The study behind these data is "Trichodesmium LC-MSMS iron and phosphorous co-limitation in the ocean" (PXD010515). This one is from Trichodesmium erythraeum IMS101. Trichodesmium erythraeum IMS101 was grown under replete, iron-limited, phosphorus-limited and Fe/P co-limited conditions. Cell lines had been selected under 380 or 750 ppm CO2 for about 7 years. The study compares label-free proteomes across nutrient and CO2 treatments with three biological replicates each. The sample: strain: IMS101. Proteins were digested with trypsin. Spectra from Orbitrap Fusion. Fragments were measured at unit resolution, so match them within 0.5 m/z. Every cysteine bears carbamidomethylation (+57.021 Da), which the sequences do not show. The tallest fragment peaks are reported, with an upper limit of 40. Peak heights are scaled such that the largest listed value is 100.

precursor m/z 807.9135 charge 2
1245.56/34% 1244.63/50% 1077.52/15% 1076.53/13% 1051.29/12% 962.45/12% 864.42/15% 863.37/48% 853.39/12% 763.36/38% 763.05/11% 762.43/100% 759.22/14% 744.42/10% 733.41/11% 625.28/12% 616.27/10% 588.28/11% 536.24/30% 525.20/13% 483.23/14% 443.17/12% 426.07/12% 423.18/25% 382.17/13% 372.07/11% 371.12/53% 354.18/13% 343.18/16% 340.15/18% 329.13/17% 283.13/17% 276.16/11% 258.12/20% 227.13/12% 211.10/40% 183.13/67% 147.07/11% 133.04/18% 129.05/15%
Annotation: [(147.07, "y1"), (276.16, "y2"), (423.18, "y3"), (536.24, "y4"), (762.43, "y6"), (863.37, "y7"), (962.45, "y8"), (1076.53, "y9"), (1244.63, "y11"), (211.10, "b2"), (371.12, "b3"), (853.39, "b8"), (129.05, "y1-18"), (258.12, "y2-18"), (744.42, "y6-18"), (183.13, "a2"), (343.18, "a3"), (625.28, "a6"), (372.07, "b3+i"), (864.42, "y7+i"), (1245.56, "y11+i")]
Likeliest peptide: PICPANVTPELFEK
Estimated confidence: 0.99
Precursor mass error: +0.1 ppm | Explained intensity: 68% | Bonds covered: 10 of 13 | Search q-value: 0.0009 | Residues the ladder does not order: P1-I2, P4-A5, P9-E10